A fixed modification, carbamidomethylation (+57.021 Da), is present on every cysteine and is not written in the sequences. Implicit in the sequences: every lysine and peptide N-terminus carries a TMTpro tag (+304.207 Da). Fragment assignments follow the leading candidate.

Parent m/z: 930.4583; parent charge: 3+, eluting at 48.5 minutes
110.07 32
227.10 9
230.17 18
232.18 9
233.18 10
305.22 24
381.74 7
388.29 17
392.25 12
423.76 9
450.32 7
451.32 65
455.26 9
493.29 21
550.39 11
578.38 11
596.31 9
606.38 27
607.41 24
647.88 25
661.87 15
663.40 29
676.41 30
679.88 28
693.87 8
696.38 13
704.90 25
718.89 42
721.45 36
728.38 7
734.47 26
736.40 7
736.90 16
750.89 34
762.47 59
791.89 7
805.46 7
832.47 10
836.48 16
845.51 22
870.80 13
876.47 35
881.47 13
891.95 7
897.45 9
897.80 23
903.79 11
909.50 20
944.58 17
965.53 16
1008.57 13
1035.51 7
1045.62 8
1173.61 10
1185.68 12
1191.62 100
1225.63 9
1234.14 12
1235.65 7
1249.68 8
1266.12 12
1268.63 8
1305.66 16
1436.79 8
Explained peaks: 110.07 is imm. H, 227.10 is internal-PE, 305.22 is whole tag, 392.25 is b1, 451.32 is y1, 493.29 is b2, 550.39 is y2, 578.38 is a3, 596.31 is y8^2+, 606.38 is b3, 607.41 is y3, 663.40 is b4, 693.87 is b11-H3PO4^2+, 721.45 is y4, 734.47 is a5, 750.89 is b12-H3PO4^2+, 762.47 is b5, 791.89 is y12-H3PO4^2+, 836.48 is y5, 845.51 is b6-CH4SO, 891.95 is y14-H3PO4^2+, 897.80 is p-H3PO4^3+, 909.50 is b6, 944.58 is b7-CH4SO, 965.53 is y6, 1008.57 is b7, 1045.62 is b8-CH4SO, 1173.61 is y8-H2O, 1191.62 is y8, 1249.68 is b10-H3PO4, 1305.66 is y9
First choice: STIGVM(+15.99)VTAS(+79.97)HNPEEDNGVK [high, 90%]; STIGVM(+15.99)VT(+79.97)ASHNPEEDNGVK [very low, 10%]
Calculated mass: 2788.3600 Da | Intensity explained: 61% | Bonds covered: 15 of 19 | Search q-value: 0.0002 | Protein: Phosphoacetylglucosamine mutase (PGM3, O95394) | Species: Homo sapiens | Precursor neutral mass: 2788.353 Da | Residues whose order the peaks leave open: T8-H11, P13-E14

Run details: Sampled organism(s): Homo sapiens. Sample conditions: strain: HEC-50B; material: cells; time: 12 days culture; extract: phosphopeptides (Fe-NTA enrichment); mixed conditions: wild type and MAPK14 knockout, 2D monolayer and 3D spheroid; fraction: 1. For digestion, trypsin was used. Mass spectrometer: Orbitrap Exploris 480. Fragmentation method: HCD.